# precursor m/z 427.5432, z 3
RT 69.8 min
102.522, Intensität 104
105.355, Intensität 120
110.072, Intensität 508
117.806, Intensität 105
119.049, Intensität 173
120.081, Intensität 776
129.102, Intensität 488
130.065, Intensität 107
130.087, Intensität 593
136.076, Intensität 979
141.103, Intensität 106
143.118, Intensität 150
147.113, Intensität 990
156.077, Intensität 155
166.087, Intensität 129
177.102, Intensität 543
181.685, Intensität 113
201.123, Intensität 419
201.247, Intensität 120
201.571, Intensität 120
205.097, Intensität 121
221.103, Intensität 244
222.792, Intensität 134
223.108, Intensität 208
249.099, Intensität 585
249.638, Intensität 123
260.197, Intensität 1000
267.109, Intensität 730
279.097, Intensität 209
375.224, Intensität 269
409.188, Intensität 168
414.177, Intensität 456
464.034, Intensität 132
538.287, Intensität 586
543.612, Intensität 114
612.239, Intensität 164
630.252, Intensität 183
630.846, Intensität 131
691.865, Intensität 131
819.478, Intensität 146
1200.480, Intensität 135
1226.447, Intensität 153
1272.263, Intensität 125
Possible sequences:
1. EHFTDLYDIK | confident
Modified residues: none
Monoisotopic mass: 1279.6085 Da
Error: -0.5 ppm
Backbone bonds with an ion: 7 of 9
Organism: Homo sapiens
Termini: one end was not made by the enzyme
Assignments: 260.197 [y2], 147.113 [y1], 136.076 [imm Y], 120.081 [imm F], 267.109 [b2], 130.087 [y1-NH3], 538.287 [y4], 249.099 [b2-H2O], 110.072 [imm H], 129.102 [y1-H2O], 414.177 [b3], 375.224 [y3], 279.097 [internal YD], 630.252 [b5], 612.239 [b5-H2O]

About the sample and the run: Species of origin: Homo sapiens. Conditions of this sample: material: brain microvessels; extract: tryptic peptides (FASP). Digestion was done with trypsin. Note that the data were acquired on Q Exactive HF with HCD fragmentation.